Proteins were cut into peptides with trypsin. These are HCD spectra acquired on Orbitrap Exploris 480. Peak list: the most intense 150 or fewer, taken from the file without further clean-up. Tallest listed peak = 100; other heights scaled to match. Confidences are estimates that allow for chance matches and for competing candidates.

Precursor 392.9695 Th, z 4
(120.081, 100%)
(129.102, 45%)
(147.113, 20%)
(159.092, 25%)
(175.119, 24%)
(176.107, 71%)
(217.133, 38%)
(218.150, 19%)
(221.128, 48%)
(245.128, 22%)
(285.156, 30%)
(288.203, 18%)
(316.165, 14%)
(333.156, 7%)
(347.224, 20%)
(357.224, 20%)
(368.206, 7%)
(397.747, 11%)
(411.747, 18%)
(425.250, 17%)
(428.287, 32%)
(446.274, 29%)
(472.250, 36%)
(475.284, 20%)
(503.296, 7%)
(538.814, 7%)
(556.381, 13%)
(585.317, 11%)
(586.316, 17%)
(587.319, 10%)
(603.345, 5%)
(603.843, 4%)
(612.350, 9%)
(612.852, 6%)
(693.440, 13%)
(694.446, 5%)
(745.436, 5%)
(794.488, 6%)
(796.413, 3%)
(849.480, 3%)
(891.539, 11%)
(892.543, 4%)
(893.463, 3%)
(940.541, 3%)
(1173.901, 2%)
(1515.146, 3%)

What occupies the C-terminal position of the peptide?
K (lysine).

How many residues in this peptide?
14 residues in total.

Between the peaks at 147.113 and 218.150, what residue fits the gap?
Difference 71.037, in line with alanine (A) (residue mass 71.037).

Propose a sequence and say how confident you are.
#1 FTPFANPTHKPLAK (0.99)

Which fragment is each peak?
ion	m/z
imm. F	120.08
y1-H2O	129.10
y1	147.11
internal PF-CO	217.13
y2	218.15
a2	221.13
internal PF	245.13
internal PFA	316.17
internal FAN	333.16
y6++	347.22
y7++	397.75
y4	428.29
y8++	446.27
y9++	503.30
y10++	538.81
y5	556.38
y11-H2O++	603.35
y11-H2O++ isotope	603.84
y11++	612.35
y11++ isotope	612.85
y6	693.44
y6 isotope	694.45
y7	794.49
y8	891.54
y8 isotope	892.54

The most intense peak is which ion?
What appears at m/z 120.081 is imm. F, namely the immonium ion of phenylalanine.